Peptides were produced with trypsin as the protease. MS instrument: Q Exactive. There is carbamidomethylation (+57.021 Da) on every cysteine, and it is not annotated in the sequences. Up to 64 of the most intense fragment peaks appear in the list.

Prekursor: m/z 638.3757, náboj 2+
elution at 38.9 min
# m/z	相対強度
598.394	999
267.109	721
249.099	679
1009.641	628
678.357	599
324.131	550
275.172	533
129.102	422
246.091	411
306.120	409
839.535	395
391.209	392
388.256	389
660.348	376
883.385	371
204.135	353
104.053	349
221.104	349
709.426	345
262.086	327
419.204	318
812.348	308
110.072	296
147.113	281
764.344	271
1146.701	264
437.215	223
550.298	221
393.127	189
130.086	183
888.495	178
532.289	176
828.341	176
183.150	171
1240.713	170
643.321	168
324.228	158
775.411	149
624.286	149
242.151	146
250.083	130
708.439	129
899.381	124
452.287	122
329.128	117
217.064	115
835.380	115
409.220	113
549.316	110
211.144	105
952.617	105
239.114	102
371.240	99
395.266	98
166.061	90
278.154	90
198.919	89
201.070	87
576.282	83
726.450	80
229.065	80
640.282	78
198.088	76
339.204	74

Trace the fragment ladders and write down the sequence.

Neutral mass 1274.737 Da (precursor m/z 638.3757, 2+).

y series | from C-terminus | start H2O + H+ (19.018):
y1 147.113: +128.095 = K
y2 204.135: +57.022 = G
y3 275.172: +71.037 = A
y4 388.256: +113.084 = L/I
y6 598.394: +210.138 = a gap (could be L/I + P, in either order)
y7 726.450: +128.056 = Q
y8 839.535: +113.085 = L/I
y9 952.617: +113.082 = L/I
y10 1009.641: +57.024 = G
y11 1146.701: +137.060 = H
Remaining mass between the last y ion and MH+: 129.04 = E

Here is the b series, read from the N-terminus and starting from a proton (1.007):
b2 267.109: +266.102 = a gap (could be E + H, in either order)
b3 324.131: +57.022 = G
b4 437.215: +113.084 = L/I
b5 550.298: +113.083 = L/I
b6 678.357: +128.059 = Q
b7 775.411: +97.054 = P
b8 888.495: +113.084 = L/I

Peptide matched to the spectrum: EHGIIQPIIAGK, computed mass 1274.735 Da. The ladders do not distinguish L from I.

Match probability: 0.99
Labelled peaks: y(1) +K (147.113) | y(2) +G (204.135) | y(3) +A (275.172) | y(4) +I (388.256) | y(6) +PI (598.394) | y(7) +Q (726.450) | y(8) +I (839.535) | y(9) +I (952.617) | y(10) +G (1009.641) | y(11) +H (1146.701) | b(2) +EH (267.109) | b(3) +G (324.131) | b(4) +I (437.215) | b(5) +I (550.298) | b(6) +Q (678.357) | b(7) +P (775.411) | b(8) +I (888.495) | y(1)-H2O (129.102) | y(1)-NH3 (130.086) | y(7)-NH3 (709.426) | b(2)-H2O (249.099) | b(3)-H2O (306.120) | b(4)-H2O (419.204) | b(5)-H2O (532.289) | b(6)-H2O (660.348) | a(2) (239.114) | a(4) (409.220) | internal PI-CO (183.150) | internal PI (211.144) | internal IQ (242.151) | internal PII (324.228) | internal IQP (339.204) | internal PIIA (395.266) | internal IIQP (452.287) | imm H (110.072)
Probably mixed in: M[Oxidation]NMAGMGSAMMK [z=2] - b(2) (262.086) | y(2) (278.154) | b(3) (393.127) | y(6) (624.286) | y(8) (812.348) | y(9) (883.385)